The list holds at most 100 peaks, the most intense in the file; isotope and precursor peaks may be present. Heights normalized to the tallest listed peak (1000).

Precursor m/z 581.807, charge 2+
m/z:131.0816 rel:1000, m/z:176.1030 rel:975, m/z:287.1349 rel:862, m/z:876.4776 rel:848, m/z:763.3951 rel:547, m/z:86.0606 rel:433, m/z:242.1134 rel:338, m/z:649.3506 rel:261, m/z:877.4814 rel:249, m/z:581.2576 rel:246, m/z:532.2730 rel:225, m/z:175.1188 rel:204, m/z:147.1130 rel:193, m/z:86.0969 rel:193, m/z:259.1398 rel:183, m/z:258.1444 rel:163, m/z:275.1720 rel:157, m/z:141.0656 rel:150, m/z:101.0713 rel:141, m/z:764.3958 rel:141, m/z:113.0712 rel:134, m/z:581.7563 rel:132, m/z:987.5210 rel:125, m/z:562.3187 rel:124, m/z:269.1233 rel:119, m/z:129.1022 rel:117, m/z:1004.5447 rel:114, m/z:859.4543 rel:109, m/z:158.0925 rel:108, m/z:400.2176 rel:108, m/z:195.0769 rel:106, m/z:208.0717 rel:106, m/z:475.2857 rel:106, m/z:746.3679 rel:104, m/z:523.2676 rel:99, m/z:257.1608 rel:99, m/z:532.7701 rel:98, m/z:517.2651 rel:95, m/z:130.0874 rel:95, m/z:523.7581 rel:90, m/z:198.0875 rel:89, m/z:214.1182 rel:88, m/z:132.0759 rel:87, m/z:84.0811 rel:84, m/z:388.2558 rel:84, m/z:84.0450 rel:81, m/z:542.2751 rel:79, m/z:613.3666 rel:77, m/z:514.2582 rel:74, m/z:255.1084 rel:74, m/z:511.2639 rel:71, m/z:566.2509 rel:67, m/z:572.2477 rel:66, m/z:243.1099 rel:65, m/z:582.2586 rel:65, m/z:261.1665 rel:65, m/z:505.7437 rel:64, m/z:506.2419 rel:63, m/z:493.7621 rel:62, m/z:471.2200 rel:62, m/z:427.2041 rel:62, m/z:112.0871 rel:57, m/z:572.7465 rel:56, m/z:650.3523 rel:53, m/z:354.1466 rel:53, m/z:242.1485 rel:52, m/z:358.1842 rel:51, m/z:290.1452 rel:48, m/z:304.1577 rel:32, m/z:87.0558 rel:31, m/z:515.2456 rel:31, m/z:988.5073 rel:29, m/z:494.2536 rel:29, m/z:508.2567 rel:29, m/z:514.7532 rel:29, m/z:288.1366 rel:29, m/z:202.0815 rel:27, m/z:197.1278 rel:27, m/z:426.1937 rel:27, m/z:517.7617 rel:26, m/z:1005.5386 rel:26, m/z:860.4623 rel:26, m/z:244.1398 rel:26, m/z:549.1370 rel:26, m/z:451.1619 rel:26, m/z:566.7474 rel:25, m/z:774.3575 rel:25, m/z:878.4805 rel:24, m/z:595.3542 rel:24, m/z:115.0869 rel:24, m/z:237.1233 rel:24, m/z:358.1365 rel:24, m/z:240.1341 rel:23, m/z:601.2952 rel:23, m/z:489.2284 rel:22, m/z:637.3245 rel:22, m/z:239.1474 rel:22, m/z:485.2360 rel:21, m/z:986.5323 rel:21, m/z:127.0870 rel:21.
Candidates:
* [Carbamidomethyl]-TQLNSSSLQK, 90%
Elemental formula: C47H83N15O19 | Calculated mass: 1161.5990 Da | Backbone bonds with an ion: 9 of 9 | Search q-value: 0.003 | Protein: Serine/threonine-protein kinase MARK2 (MARK2, Q7KZI7) | Position in protein: 87-96 | Organism: Homo sapiens | Precursor neutral mass: 1161.599 Da
Fragment ions: y1 = 147.1130; y2 = 275.1720; y3 = 388.2558; y4 = 475.2857; y5 = 562.3187; y6 = 649.3506; y7 = 763.3951; y8 = 876.4776; y9 = 1004.5447; b2 = 287.1349; b3 = 400.2176; b4 = 514.2582; b5 = 601.2952; y1-H2O = 129.1022; y1-NH3 = 130.0874; y2-H2O = 257.1608; y2-NH3 = 258.1444; y7-NH3 = 746.3679; y8-NH3 = 859.4543; y9-H2O = 986.5323; y9-H2O^2+ = 493.7621; y9-NH3^2+ = 494.2536; b2-H2O = 269.1233; a1 = 131.0816; a2 = 259.1398; internal NS = 202.0815; internal QL = 242.1485; Imm-Q-NH3 = 84.0450; Imm-K-NH3 = 84.0811; Imm-L/I = 86.0969; Imm-N = 87.0558; Imm-Q = 101.0713; b2 isotope = 288.1366; y6 isotope = 650.3523; y7 isotope = 764.3958; y8-NH3 isotope = 860.4623; y8 isotope = 877.4814; y8 2nd isotope = 878.4805

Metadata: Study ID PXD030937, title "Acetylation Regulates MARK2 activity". Organism of origin: Homo sapiens. MARK2-KR immunoprecipitated from transfected 293A cells, SDS-PAGE, band excised, reduced, alkylated, in-gel trypsin digested, C18 desalted; Easy nLC 1200, PepMap C18 25 cm, 60 min gradient, Q Exactive HF DDA top15 HCD; Proteome Discoverer search with phospho and acetyl variable modifications. Sample details: strain: 293A; material: immunopurified MARK2 gel band from transfected cells; genotype: MARK2-K82R (kinase inactive) overexpression. enzyme=trypsin. Fragmentation was carried out by HCD, with Q Exactive HF as the instrument.